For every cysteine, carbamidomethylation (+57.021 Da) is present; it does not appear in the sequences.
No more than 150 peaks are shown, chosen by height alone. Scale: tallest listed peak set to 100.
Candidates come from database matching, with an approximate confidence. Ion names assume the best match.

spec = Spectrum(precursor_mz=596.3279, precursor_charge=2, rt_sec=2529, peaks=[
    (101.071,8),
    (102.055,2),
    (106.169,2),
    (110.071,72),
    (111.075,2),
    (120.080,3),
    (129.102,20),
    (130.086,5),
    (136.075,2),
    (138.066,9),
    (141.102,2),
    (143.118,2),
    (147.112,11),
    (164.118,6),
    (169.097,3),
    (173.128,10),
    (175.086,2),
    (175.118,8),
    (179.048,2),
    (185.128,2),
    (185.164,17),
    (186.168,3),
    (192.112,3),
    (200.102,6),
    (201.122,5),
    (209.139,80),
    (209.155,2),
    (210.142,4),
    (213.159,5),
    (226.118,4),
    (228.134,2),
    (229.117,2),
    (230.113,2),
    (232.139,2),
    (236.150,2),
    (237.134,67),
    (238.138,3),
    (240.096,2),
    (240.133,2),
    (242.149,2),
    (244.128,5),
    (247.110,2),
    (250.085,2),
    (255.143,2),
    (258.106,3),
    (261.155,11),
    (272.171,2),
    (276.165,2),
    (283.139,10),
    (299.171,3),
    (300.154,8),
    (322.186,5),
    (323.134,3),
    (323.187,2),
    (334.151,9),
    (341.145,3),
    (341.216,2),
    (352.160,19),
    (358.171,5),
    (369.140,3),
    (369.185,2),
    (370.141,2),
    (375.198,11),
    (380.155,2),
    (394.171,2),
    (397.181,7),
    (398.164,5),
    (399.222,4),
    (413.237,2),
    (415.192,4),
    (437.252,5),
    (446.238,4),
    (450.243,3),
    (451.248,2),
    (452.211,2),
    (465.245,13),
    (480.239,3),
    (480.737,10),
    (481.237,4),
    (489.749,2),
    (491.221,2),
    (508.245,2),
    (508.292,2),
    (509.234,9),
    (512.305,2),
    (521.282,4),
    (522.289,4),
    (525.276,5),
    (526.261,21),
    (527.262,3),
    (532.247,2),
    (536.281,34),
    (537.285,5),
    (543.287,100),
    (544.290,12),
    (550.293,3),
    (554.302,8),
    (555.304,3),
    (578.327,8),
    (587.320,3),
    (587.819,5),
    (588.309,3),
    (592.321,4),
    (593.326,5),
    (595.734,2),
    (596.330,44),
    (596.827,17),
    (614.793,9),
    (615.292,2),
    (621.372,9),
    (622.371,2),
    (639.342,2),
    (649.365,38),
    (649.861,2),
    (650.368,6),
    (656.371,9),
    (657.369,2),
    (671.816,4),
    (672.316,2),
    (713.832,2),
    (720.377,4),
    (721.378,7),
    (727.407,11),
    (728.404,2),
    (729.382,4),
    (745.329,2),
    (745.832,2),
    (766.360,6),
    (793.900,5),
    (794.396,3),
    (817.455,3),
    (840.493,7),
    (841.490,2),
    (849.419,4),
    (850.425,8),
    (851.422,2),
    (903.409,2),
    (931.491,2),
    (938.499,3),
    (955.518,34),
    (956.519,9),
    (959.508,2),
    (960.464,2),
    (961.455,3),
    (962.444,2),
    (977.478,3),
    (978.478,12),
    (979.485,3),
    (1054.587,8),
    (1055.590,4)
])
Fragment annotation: 147.112 y1 +K, 261.155 y2 +N, 375.198 y3 +N, 446.238 y4 +A, 543.287 y5 +P, 656.371 y6 +I, 727.407 y7 +A, 840.493 y8 +I, 955.518 y9 +D, 1054.587 y10 +V, 237.134 b2 +HV, 352.160 b3 +D, 465.245 b4 +I, 536.281 b5 +A, 649.365 b6 +I, 817.455 b8 +PA, 931.491 b9 +N, 129.102 y1-H2O, 130.086 y1-NH3, 244.128 y2-NH3, 358.171 y3-NH3, 526.261 y5-NH3, 639.342 y6-NH3, 938.499 y9-NH3, 334.151 b3-H2O, 209.139 a2, 437.252 a4, 621.372 a6, 587.320 parent-H2O++, 587.819 parent-NH3++, 596.330 parent++, 141.102 int. PA-CO, 169.097 int. PA, 185.128 int. IA, 201.122 int. DI-CO, 229.117 int. DI, 283.139 int. PAN, 300.154 int. DIA, 397.181 int. PANN, 399.222 int. VDIA, 413.237 int. DIAI, 110.071 imm(H), 111.075 imm(H) 13C, 210.142 a2 13C, 238.138 b2 13C, 527.262 y5-NH3 13C, 537.285 b5 13C, 544.290 y5 13C, 596.827 parent++ 13C, 622.371 a6 13C, 650.368 b6 13C, 657.369 y6 13C, 728.404 y7 13C, 841.490 y8 13C, 956.519 y9 13C, 1055.590 y10 13C
Best candidate: HVDIAIPANNK (99%)
Modified residues: none; Elemental formula: C52H86N16O16; Theoretical neutral mass: 1190.6408 Da; Precursor error: +0.4 ppm; Intensity explained: 70%; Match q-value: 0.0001; Protein match: Small ribosomal subunit protein uS2 (AXG93_4751s1100, A0A176VH07); Residues: 151-161; Neutral mass: 1190.641 Da; Stretches of unproven order: none

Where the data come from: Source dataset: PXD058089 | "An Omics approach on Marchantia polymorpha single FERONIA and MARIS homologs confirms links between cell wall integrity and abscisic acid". The sample was sourced from Marchantia polymorpha. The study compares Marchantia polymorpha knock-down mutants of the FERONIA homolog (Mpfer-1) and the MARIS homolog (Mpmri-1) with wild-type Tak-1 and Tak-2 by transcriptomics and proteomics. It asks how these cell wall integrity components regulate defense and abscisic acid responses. The sample: run type: fraction series; material: thallus with rhizoids; pooled conditions: Tak-1, Tak-2, Mpfer-1, Mpmri-1; extract: strong cation exchange fractionation; fraction: SCX fraction 7. enzyme=trypsin. Measured on Q Exactive Plus (HCD).